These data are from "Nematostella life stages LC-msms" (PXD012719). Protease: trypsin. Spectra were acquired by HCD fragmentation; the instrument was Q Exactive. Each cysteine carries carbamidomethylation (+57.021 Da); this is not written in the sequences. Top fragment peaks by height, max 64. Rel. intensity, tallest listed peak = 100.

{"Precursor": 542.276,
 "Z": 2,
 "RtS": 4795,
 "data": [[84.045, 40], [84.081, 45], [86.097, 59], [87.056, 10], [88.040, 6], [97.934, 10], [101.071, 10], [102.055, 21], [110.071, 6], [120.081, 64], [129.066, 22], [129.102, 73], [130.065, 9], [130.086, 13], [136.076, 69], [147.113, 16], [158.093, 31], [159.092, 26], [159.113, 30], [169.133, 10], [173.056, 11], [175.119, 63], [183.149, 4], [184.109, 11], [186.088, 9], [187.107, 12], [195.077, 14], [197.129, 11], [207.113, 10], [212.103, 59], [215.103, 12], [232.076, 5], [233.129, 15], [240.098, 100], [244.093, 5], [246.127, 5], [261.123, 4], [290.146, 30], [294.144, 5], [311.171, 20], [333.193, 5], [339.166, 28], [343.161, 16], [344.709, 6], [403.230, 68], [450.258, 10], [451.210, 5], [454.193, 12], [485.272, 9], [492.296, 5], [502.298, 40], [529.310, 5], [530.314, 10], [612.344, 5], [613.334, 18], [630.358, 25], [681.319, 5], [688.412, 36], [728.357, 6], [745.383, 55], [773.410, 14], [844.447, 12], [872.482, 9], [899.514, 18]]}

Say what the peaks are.
y1 +R = 175.12; y2 +D = 290.15; y3 +L = 403.23; y4 +V = 502.30; y5 +Q = 630.36; y6 +D = 745.38; y7 +V = 844.45; b2 +(-17.03)-QQ = 240.10; b3 +V = 339.17; b4 +D = 454.19; b6 +QV = 681.32; y1-NH3 = 158.09; y4-NH3 = 485.27; y5-H2O = 612.34; y5-NH3 = 613.33; y6-NH3 = 728.36; a1 = 84.05; a2 = 212.10; a3 = 311.17; VD-CO internal = 187.11; VD internal = 215.10; DQ internal = 244.09; QVD internal = 343.16; imm L/I = 86.10; imm D = 88.04; imm Q = 101.07

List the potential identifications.
1) (-17.03)-QQVDQVLDR (secure, 99%)

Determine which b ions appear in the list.
b2, b3, b4 and b6.

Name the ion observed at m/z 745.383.
The identity of the m/z 745.383 peak is y6: the last 6 residues (DQVLDR), charge 1+.

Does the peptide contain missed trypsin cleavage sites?
Zero.

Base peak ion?
Peak at m/z 240.098, assigned b2: the first 2 residues (QQ), charge 1+.